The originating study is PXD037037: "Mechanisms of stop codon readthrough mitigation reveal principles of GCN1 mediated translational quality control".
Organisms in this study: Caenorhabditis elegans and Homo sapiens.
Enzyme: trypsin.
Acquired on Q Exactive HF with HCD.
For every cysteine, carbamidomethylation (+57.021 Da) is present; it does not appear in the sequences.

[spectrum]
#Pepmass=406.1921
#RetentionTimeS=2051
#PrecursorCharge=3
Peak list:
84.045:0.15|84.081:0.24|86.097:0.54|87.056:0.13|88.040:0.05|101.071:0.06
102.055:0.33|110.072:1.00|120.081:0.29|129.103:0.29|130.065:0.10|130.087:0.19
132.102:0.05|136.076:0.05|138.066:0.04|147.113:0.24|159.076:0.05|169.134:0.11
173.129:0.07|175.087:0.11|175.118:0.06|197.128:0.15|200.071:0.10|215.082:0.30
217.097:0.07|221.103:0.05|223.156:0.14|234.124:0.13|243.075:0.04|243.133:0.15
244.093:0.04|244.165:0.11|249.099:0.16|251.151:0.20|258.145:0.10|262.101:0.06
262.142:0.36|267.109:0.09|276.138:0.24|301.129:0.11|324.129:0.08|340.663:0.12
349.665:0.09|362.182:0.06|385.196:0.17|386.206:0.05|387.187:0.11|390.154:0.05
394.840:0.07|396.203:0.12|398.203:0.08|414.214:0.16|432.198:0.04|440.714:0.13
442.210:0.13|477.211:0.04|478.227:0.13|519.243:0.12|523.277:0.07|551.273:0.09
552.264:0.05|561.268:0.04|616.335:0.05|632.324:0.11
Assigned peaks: 147.113 y1 | 519.243 y4 | 632.324 y5 | 385.196 y6^2 | 478.227 y8^2 | 349.665 b6^2 | 129.103 y1-18 | 130.087 y1-17 | 258.145 y2-18 | 386.206 y3-18 | 387.187 y3-17 | 440.714 y7-18^2 | 301.129 b3-18 | 340.663 b6-18^2 | 87.056 a1 | 234.124 a2 | 223.156 internal HL-28 | 244.093 internal DQ | 249.099 internal EH-18 | 251.151 internal HL | 267.109 internal EH | 324.129 internal GEH | 84.045 imm(E-18) | 84.081 imm(K-17) | 86.097 imm(L/I) | 88.040 imm(D) | 101.071 imm(Q) | 102.055 imm(E) | 110.072 imm(H) | 120.081 imm(F)
Best hit: NFGEHLDQEK
Conf.: confident
Modified residues: none
Elemental formula: C52H77N15O19
Theoretical neutral mass: 1215.5520 Da
Mass error: +2.0 ppm
Intensity explained: 63%
Backbone bonds with an ion: 5 of 9
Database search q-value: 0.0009
From protein: Polyadenylate-binding protein (pab-2, Q19579)
Protein positions: 244-253